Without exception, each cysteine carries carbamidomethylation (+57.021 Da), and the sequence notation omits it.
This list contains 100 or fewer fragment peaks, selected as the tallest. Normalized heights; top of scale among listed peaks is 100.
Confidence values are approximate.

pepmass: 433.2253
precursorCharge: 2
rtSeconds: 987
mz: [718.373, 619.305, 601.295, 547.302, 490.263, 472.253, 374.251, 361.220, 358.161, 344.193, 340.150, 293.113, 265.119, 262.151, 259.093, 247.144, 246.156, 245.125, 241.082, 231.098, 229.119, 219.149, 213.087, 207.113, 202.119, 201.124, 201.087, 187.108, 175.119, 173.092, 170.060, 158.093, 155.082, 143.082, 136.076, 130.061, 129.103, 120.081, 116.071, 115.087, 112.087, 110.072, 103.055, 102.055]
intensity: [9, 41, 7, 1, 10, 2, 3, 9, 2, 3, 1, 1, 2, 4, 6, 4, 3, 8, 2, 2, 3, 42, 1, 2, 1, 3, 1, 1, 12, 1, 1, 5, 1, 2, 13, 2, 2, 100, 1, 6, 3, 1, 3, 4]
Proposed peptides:
* FVEEVSR [99%]
Modifications: none
Molecular formula: C38H60N10O13
Monoisotopic mass: 864.4341 Da
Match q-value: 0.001
Taxon: Equus caballus
Measured neutral mass: 864.436 Da
Peak assignments:
120.081,imm F
219.149,a2
619.305,y5
175.119,y1
490.263,y4
361.220,y3
718.373,y6
245.125,y2-NH3
601.295,y5-H2O
259.093,int. EE
158.093,y1-NH3
262.151,y2
247.144,b2
102.055,imm E
112.087,imm R-NH3
229.119,int. VE
344.193,y3-NH3
201.124,int. VE-CO
231.098,int. EE-CO
358.161,int. VEE
472.253,y4-H2O
241.082,int. EE-H2O
187.108,int. VS
340.150,int. VEE-H2O

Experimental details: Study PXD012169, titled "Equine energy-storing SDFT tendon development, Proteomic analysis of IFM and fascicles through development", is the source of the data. The material is from Equus caballus. Recorded for this sample: material: superficial digital flexor tendon interfascicular matrix; time: 1-2 years. Enzymatic digestion was performed using trypsin. Instrument | Q Exactive.